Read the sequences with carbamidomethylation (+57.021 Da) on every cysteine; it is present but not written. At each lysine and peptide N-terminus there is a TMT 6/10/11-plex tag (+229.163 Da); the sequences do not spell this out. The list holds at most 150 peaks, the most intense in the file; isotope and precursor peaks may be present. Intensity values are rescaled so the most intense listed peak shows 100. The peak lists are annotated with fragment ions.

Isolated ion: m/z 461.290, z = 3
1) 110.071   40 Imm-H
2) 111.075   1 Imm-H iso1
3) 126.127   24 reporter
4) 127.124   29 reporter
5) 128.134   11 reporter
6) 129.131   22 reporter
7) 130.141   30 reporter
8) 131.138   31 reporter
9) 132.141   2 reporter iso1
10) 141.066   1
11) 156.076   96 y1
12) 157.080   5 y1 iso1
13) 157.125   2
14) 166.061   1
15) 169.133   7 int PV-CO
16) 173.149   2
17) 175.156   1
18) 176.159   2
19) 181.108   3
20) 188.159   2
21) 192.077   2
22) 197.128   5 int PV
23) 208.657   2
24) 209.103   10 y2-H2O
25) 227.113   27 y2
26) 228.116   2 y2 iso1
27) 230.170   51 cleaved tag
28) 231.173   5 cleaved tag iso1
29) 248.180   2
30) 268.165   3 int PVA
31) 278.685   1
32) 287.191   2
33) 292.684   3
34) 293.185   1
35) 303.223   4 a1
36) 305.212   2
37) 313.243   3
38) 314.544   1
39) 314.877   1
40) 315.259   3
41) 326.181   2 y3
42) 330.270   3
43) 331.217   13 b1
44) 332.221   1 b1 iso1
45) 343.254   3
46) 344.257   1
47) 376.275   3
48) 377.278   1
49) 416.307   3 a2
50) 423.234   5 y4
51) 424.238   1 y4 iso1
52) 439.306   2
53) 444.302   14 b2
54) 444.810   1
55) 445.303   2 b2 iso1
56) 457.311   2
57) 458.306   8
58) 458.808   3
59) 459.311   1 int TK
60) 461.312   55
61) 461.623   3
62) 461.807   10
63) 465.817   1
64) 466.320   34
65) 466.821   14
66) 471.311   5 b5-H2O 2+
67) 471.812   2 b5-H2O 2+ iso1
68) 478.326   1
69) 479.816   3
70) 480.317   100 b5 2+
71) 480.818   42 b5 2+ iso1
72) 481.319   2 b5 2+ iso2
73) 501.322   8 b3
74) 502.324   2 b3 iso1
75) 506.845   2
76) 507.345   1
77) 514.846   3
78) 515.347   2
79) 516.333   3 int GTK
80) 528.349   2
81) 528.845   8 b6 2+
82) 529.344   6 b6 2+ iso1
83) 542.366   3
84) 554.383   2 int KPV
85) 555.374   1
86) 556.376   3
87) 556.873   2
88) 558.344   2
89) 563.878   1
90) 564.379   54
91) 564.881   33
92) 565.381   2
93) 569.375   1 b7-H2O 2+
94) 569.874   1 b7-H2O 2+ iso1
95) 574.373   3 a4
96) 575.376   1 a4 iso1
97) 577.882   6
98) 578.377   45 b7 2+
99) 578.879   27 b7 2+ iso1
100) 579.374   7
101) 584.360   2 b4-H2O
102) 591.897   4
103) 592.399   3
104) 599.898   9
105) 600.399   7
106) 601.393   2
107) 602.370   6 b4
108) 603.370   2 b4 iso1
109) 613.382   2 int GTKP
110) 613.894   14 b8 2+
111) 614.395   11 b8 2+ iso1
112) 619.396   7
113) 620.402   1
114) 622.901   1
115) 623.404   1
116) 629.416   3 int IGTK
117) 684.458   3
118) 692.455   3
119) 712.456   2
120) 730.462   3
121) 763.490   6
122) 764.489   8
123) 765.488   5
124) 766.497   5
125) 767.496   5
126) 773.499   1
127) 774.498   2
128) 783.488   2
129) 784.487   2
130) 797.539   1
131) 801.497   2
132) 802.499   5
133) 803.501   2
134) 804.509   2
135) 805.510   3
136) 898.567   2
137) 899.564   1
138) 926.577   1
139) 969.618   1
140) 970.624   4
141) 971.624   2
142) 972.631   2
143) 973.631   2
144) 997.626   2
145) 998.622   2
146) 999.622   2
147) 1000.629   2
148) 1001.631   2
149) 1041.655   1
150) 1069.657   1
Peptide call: TIGTKPVAH
Confidence: 99%
Mods: only the fixed ones
Elemental formula: C57[13C]8H110N14[15N]2O16
Calculated mass: 1380.8495 Da
Share of listed intensity explained: 63%
Bonds covered: 8 of 8
Measured neutral mass: 1380.848 Da
Residues the ladder does not order: none

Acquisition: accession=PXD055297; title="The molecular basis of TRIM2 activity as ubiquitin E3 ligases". The study's record names Homo sapiens and Mus musculus. The digest was prepared with trypsin. For these spectra the fragmentation method was HCD.